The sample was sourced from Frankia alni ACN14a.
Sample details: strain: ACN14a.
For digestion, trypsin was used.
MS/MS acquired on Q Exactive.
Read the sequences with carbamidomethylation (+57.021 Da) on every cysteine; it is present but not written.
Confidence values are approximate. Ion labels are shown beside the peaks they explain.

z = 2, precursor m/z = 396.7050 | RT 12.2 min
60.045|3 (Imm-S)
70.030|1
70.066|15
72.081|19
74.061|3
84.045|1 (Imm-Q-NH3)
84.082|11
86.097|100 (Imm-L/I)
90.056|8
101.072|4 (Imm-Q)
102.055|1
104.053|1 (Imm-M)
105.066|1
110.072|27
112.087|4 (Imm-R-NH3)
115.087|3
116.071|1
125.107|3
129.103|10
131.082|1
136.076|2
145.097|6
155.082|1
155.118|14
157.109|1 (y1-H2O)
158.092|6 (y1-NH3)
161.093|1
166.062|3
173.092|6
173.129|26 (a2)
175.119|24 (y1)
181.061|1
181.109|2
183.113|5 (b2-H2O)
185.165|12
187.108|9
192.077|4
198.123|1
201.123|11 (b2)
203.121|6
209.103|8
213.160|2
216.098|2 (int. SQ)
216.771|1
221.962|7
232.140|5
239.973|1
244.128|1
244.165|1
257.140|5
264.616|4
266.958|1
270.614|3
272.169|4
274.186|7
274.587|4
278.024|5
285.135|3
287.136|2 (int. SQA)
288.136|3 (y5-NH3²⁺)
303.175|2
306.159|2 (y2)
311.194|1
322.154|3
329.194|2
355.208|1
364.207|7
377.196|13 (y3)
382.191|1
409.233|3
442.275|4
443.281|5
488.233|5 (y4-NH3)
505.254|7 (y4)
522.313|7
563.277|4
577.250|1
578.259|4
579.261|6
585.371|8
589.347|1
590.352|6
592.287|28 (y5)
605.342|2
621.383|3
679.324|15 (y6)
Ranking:
* LSSQAMR, probability 99%
Modifications: none | Precursor mass error: -0.7 ppm | Cleavages seen: 6 of 6 | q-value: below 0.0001 | Protein: Uncharacterized protein (FRAAL4239, Q0RHZ2) | Measured neutral mass: 791.395 Da | Order taken from the database: none